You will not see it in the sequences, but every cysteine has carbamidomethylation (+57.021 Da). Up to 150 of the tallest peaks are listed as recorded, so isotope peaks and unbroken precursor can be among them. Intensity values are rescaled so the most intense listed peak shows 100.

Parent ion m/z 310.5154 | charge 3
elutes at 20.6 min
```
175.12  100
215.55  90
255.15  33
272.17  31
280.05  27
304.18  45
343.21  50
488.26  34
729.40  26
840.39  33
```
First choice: RFPSVAPR
Match probability: 0.99
Not ruled out: none
Mods: none
Molecular formula: C42H68N14O10
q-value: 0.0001
Species: Mycobacterium tuberculosis
Neutral mass: 928.524 Da
Order not fixed by the main ion series: R1-F2, P3-S4
Peak identities:
175.12	y1
255.15	y2-17
272.17	y2
304.18	b2
343.21	y3
488.26	b4

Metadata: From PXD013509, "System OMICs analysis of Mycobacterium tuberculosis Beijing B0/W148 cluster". The analysed material came from Mycobacterium tuberculosis. Digestion was done with trypsin. The instrument in this experiment was Q Exactive.